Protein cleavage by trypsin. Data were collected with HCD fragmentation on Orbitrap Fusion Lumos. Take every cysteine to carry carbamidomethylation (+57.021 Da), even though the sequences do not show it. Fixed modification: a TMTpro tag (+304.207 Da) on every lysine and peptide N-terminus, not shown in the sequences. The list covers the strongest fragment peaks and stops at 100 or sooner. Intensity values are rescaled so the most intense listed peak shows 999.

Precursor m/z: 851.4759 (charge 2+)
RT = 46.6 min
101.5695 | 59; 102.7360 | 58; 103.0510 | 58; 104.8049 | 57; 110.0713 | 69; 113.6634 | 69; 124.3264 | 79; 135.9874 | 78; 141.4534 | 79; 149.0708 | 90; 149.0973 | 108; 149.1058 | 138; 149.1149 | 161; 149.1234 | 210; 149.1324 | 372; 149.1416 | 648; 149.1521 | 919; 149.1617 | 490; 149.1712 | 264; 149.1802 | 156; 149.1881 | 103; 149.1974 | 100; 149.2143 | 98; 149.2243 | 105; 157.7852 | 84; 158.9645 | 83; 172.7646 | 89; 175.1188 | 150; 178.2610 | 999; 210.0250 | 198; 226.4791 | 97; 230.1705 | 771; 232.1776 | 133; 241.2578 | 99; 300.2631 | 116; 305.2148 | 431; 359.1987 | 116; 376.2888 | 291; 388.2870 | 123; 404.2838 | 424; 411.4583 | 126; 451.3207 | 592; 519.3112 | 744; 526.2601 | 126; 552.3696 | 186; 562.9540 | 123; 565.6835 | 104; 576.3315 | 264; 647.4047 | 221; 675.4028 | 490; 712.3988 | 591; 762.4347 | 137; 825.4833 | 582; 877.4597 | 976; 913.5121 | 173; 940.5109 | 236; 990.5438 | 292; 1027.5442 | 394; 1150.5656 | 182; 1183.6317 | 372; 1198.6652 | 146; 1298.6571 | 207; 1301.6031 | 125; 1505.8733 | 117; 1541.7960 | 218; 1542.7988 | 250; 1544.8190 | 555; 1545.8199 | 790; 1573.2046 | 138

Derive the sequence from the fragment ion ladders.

Precursor (2+) at m/z 851.4759: neutral mass 1700.937 Da.

Stepping through the y ions from the C-terminus, beginning from water plus a proton (19.018):
y1 451.3207: +432.3029 = K(+304.21)
y2 552.3696: +101.0489 = T
y3 712.3988: +160.0292 = C(+57.02)
y4 825.4833: +113.0845 = L/I
y5 940.5109: +115.0276 = D
y6 1027.5442: +87.0333 = S
y(n) 1183.6317: +156.0875 = a gap that may be R, or G + V (this step gives no order)
y(n) 1298.6571: +115.0254 = D
The last y ion falls 403.29 short of MH+, which corresponds to V with the terminal +304.21

Starting from a proton (1.007), the b series reads from the N-terminus:
b1 404.2838: +403.2765 = V with the terminal +304.21
b2 519.3112: +115.0274 = D
b3 576.3315: +57.0203 = G
b4 675.4028: +99.0713 = V
b5 762.4347: +87.0319 = S
b6 877.4597: +115.0250 = D
b7 990.5438: +113.0841 = L/I
b8 1150.5656: +160.0218 = C(+57.02)
Beyond the last b ion, up to the whole peptide (MH+, less water): 533.37 = a gap that may be K(+304.21) + T (this step gives no order)

The peptide assignment is VDGVSDICTK, for which the calculated mass is 1700.926 Da. These steps cannot tell L from I.

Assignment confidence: confident, 99%
Peak assignments:
451.3207: y1
552.3696: y2
712.3988: y3
825.4833: y4
940.5109: y5
1027.5442: y6
1183.6317: y8
1298.6571: y9
404.2838: b1
519.3112: b2
576.3315: b3
675.4028: b4
762.4347: b5
877.4597: b6
990.5438: b7
1150.5656: b8
376.2888: a1
647.4047: a4
305.2148: cleaved tag